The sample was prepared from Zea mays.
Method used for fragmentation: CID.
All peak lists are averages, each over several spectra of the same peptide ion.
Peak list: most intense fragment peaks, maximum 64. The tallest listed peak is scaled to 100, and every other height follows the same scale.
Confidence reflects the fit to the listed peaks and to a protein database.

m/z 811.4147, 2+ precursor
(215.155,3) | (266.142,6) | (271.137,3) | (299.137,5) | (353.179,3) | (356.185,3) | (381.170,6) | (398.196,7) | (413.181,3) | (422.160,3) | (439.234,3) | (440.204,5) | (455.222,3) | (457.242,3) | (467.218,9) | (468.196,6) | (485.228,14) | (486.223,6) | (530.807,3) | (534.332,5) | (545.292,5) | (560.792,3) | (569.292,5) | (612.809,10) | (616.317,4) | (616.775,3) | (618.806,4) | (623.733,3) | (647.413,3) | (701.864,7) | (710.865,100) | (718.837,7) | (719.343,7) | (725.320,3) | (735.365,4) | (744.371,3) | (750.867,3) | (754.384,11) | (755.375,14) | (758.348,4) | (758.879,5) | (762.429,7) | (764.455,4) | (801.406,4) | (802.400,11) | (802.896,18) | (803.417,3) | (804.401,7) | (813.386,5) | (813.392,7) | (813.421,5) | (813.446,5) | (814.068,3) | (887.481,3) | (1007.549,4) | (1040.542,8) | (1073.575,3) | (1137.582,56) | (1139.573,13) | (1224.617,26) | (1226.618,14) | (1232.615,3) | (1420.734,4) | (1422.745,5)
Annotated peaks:
a3 271.14
b3 299.14
b4-17 381.17
b4 398.20
y7(2+) 439.23
b5-18 467.22
b5-17 468.20
b5 485.23
b5 13C 486.22
y4 534.33
y9-17(2+) 560.79
y9(2+) 569.29
y10(2+) 612.81
y5 647.41
y12-18(2+) 701.86
y12(2+) 710.87
y13(2+) 754.38
y6 762.43
prec-18(2+) 802.40
prec-17(2+) 802.90
y8 1040.54
y9 1137.58
y10 1224.62
y12 1420.73
Possible sequences:
* NSPVSPYDDLVFLR | 0.99
Formula: C74H112N18O23 | Residues the ladder does not order: V11-R14